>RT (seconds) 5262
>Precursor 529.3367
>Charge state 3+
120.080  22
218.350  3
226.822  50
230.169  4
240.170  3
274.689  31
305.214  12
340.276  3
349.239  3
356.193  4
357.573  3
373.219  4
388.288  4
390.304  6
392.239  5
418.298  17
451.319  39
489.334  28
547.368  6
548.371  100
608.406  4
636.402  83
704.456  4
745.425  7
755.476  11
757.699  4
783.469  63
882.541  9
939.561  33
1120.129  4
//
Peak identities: y2 at 548.371 | b3 at 636.402 | b4 at 783.469 | y1 at 451.319 | b6 at 939.561 | y2++ at 274.689 | b2 at 489.334 | Imm-F at 120.080 | b1 at 418.298 | whole tag at 305.214 | a4 at 755.476 | b5 at 882.541 | a1 at 390.304 | a3 at 608.406 | y4 at 704.456
Top candidate: [+304.2071]-IAFFVGVPK[+304.2071], probability 99%
PTMs: a TMTpro tag on the N-terminus and a TMTpro tag on K9; Molecular formula: C66[13C]14H126N12[15N]4O16; Precursor error: -0.4 ppm; Bond coverage: 8 of 8; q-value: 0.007; Source protein: Hypothetical abductin-like protein (Bd0834, Q6MPL5); Protein's organism: Bdellovibrio bacteriovorus; Measured neutral mass: 1584.988 Da; Order not shown by the fragments: none

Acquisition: enzyme=trypsin. Instrument = Orbitrap Fusion Lumos.